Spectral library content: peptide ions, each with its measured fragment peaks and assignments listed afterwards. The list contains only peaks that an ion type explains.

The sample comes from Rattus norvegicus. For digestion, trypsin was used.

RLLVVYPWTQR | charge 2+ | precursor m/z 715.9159
101.071 : 5142 immonium Q, 112.087 : 3655 immonium R-NH3, 136.075 : 5918 immonium Y, 157.108 : 4529 y(1)-H2O, 158.092 : 2515 y(1)-NH3, 159.091 : 1965 immonium W
175.118 : 10000 y(1), 227.175 : 1161 int. LL, 230.113 : 1744 int. TQ, 253.165 : 3064 b(2)-NH3, 284.138 : 1510 int. PW, 286.150 : 1522 y(2)-NH3
366.249 : 1885 b(3)-NH3, 387.197 : 1202 y(3)-NH3, 465.317 : 2045 b(4)-NH3, 482.344 : 1487 b(4), 553.417 : 1455 a(5), 564.384 : 1674 b(5)-NH3
581.411 : 2739 b(5), 670.330 : 1829 y(5)-NH3, 687.353 : 2454 y(5), 706.909 : 1211 p-H2O++, 707.401 : 7373 p-NH3++, 744.474 : 6006 b(6)
850.420 : 2158 y(6), 949.486 : 1849 y(7), 999.609 : 2214 a(8), 1027.605 : 1416 b(8), 1048.554 : 1787 y(8), 1161.636 : 3293 y(9)
1274.723 : 3472 y(10)
Confidence: confident, 99%